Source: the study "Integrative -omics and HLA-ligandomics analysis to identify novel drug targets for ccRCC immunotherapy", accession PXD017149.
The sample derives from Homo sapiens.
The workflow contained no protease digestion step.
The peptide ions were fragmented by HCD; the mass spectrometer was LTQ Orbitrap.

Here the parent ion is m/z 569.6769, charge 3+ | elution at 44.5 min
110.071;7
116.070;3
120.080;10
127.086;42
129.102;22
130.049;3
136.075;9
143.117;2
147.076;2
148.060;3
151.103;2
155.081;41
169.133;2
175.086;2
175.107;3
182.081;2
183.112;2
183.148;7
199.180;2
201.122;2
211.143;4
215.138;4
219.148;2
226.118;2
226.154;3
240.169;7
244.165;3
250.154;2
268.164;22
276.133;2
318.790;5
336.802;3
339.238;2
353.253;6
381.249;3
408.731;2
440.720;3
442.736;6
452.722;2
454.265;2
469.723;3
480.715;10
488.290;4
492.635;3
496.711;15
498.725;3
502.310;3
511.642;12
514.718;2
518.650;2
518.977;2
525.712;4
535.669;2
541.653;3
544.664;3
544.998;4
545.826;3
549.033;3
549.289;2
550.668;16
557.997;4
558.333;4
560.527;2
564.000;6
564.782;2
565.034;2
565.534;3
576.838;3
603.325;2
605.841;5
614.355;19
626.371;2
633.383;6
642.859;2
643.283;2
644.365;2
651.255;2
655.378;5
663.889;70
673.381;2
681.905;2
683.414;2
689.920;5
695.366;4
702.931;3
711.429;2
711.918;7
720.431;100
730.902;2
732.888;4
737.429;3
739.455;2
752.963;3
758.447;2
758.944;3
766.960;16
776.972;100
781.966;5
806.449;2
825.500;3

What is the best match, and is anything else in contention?
* GPLIVHKRSRFIQVG, 0.99

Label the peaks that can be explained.
ion	m/z
imm(H)	110.071
imm(F)	120.080
a2	127.086
b2	155.081
y2	175.107
internal-PL-CO	183.148
internal-PL	211.143
a3	240.169
b3-H2O	250.154
b3	268.164
a4	353.253
b4	381.249
y9 2+	545.826
y14 3+	550.668
prec-NH3 3+	564.000
y10-NH3 2+	605.841
y10 2+	614.355
y11-NH3 2+	655.378
y11 2+	663.889
b12 2+	702.931
y12-H2O 2+	711.429
y12-NH3 2+	711.918
y12 2+	720.431
b13-NH3 2+	758.447
b13-NH3 2+ 13C	758.944
b13 2+	766.960
y13 2+	776.972
y7	806.449
y14 2+	825.500